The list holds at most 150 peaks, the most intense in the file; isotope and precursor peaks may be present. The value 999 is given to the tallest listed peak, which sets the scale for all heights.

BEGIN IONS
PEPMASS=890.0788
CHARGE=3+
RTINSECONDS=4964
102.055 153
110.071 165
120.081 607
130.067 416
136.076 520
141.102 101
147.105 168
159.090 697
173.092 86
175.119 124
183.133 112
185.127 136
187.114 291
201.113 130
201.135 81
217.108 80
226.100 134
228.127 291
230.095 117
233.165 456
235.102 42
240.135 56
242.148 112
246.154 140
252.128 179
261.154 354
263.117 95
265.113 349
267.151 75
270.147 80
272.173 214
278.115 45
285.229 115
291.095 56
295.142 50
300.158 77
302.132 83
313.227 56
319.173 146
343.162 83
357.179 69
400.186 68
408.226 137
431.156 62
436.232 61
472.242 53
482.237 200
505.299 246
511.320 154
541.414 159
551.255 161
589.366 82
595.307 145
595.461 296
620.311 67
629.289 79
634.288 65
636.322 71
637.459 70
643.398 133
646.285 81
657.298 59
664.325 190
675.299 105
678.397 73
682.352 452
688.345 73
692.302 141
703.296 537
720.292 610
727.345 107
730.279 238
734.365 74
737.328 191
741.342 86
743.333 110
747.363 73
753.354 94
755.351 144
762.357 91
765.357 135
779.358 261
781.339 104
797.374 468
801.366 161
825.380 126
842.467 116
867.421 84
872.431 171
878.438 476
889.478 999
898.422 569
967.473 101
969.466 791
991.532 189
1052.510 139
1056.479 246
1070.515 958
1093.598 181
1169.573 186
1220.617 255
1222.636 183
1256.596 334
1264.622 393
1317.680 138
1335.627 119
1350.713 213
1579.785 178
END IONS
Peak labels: 175.119 y1 | 319.173 y3 | 482.237 y4 | 682.352 y6 | 797.374 y7 | 898.422 y8 | 969.466 y9 | 1070.515 y10 | 1256.596 y11 | 408.226 b3 | 727.345 b6 | 1056.479 b9 | 1169.573 b10 | 779.358 y7-H2O | 1052.510 y10-H2O | 741.342 y13-H2O++ | 233.165 a2 | 357.179 int(INE) | 102.055 Imm-E | 120.081 Imm-F | 136.076 Imm-Y | 159.090 Imm-W
Putative peptide: FIFFDGEEAINEWTATDSLYGSR
Confidence: 0.99
Modified residues: none | Chemical formula: C122H170N28O40 | Theoretical neutral mass: 2667.2129 Da | Precursor error: +0.6 ppm | Matched intensity: 36% | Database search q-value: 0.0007 | Precursor neutral mass: 2667.215 Da

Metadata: The digest was prepared with trypsin.